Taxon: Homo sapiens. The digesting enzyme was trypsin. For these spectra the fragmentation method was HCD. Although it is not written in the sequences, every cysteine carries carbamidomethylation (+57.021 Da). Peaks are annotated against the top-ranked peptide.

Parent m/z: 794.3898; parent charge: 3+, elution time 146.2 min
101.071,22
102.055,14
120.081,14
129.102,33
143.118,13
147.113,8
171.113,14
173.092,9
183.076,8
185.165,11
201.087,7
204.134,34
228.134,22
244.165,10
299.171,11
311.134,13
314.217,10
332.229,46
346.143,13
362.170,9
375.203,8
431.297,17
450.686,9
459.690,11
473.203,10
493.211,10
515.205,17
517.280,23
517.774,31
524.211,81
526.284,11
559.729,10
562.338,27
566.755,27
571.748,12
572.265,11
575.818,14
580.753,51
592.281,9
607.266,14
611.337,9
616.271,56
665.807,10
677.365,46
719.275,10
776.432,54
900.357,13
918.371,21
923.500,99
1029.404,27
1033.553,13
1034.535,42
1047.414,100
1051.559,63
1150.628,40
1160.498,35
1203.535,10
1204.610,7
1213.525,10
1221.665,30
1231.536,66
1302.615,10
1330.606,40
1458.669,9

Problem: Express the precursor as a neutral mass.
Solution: Result 2380.148 Da; calc: (m/z − 1.00728) × 3.

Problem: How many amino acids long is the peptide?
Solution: It contains 21 residues.

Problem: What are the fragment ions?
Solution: 147.11 -> y1, 204.13 -> y2, 332.23 -> y3, 431.30 -> y4, 562.34 -> y5, 677.37 -> y6, 776.43 -> y7, 923.50 -> y8, 1051.56 -> y9, 526.28 -> y9(2+), 1150.63 -> y10, 575.82 -> y10(2+), 1221.67 -> y11, 611.34 -> y11(2+), 201.09 -> b2, 918.37 -> b8, 459.69 -> b8(2+), 1047.41 -> b9, 524.21 -> b9(2+), 1160.50 -> b10, 580.75 -> b10(2+), 1231.54 -> b11, 616.27 -> b11(2+), 1330.61 -> b12, 665.81 -> b12(2+), 1458.67 -> b13, 129.10 -> y1-18, 314.22 -> y3-18, 1033.55 -> y9-18, 1034.54 -> y9-17, 517.28 -> y9-18(2+), 517.77 -> y9-17(2+), 183.08 -> b2-18, 311.13 -> b3-18, 900.36 -> b8-18, 450.69 -> b8-18(2+), 1029.40 -> b9-18, 515.21 -> b9-18(2+), 571.75 -> b10-18(2+), 1213.53 -> b11-18, 607.27 -> b11-18(2+), 102.06 -> a1, 173.09 -> a2, 1203.54 -> a11, 1302.62 -> a12, 143.12 -> int. AV-28, 171.11 -> int. AV, 228.13 -> int. VQ, 299.17 -> int. AVQ, 346.14 -> int. VDM, 362.17 -> int. FVD, 375.20 -> int. VQF, 493.21 -> int. FVDM, 101.07 -> Imm-Q, 120.08 -> Imm-F

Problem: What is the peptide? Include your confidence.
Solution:
1) EAQSRCGEEIAVQFVDMVKGK: very strong